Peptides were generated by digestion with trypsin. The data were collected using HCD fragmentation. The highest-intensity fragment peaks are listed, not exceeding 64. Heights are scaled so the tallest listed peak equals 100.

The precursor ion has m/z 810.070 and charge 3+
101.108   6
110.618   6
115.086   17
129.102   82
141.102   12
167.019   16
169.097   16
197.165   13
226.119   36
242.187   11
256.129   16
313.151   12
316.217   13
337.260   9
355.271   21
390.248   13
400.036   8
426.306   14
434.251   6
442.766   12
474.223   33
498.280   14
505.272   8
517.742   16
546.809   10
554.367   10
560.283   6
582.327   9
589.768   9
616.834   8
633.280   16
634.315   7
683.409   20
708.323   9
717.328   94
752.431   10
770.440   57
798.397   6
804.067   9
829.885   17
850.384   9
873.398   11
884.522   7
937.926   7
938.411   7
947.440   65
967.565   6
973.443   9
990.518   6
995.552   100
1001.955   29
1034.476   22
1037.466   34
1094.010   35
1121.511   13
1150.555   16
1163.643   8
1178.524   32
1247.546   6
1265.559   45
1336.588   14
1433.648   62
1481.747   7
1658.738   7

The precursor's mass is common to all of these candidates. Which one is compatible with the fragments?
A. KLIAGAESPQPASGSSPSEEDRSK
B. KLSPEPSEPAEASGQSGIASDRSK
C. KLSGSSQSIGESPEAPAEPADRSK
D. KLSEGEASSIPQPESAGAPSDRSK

A
Per candidate, the matched b and y ions number 38 for A, 7 for B, 6 for C and 5 for D.

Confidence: very strong
Labelled peaks:
101.108,a1
129.102,y1-H2O
141.102,int(PA-CO)
169.097,int(PA)
226.119,int(PQ)
242.187,b2
256.129,int(PAS)
313.151,int(SPQ)
337.260,b3-H2O
355.271,b3
390.248,y3
426.306,b4
434.251,b9++
474.223,y8++
498.280,b10++
505.272,y4
517.742,y9++
546.809,b11++
554.367,b6
582.327,b12++
589.768,y11++
616.834,b13-H2O++
633.280,y12++
634.315,y5
683.409,b7
708.323,y14-H2O++
717.328,y14++
752.431,b8-H2O
770.440,b8
804.067,precursor-H2O+++
829.885,y16++
850.384,y7
873.398,y17++
937.926,y18++
947.440,y8
973.443,y19++
995.552,b10
1001.955,y20++
1034.476,y9
1037.466,y21++
1094.010,y22++
1121.511,y10
1150.555,y23++
1163.643,b12
1178.524,y11
1247.546,y12-H2O
1265.559,y12
1336.588,y13
1433.648,y14
1481.747,b16
1658.738,y16